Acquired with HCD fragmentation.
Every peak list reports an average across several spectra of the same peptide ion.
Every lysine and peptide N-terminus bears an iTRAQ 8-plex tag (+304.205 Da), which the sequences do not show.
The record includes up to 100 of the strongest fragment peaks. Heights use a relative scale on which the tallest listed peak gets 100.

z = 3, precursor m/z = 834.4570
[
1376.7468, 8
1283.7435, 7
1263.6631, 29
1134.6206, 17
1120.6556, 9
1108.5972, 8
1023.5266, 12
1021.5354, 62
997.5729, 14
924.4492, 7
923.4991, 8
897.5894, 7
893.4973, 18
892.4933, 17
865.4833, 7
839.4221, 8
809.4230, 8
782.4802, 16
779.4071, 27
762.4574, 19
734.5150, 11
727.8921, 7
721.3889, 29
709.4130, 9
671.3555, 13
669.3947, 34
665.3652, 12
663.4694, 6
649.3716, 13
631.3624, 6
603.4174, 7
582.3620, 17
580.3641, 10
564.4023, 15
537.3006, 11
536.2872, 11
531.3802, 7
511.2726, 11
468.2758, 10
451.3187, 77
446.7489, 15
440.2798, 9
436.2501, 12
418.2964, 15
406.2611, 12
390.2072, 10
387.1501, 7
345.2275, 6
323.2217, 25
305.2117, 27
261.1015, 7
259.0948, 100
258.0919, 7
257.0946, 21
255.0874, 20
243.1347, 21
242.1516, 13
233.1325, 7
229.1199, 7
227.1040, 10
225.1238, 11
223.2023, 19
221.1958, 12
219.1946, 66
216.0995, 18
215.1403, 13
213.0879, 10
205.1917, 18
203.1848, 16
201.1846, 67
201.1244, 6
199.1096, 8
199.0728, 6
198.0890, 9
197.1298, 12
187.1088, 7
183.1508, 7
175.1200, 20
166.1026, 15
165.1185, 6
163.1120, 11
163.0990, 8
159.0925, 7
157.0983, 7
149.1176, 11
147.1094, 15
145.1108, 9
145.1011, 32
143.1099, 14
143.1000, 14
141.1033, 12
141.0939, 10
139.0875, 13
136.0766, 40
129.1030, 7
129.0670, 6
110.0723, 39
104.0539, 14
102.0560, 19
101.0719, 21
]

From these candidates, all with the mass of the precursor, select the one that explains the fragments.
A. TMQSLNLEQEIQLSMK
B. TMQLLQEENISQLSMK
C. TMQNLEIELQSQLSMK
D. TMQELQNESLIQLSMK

Candidate C.

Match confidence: 99%
Marked peaks:
451.3187,y1
582.3620,y2
669.3947,y3
782.4802,y4
997.5729,y6
406.2611,b1
537.3006,b2
665.3652,b3
779.4071,b4
892.4933,b5
1021.5354,b6
1134.6206,b7
1263.6631,b8
1376.7468,b9
1108.5972,y7-17
101.0719,imm(Q)
102.0560,imm(E)
104.0539,imm(M)
305.2117,cleaved tag
893.4973,b5 iso1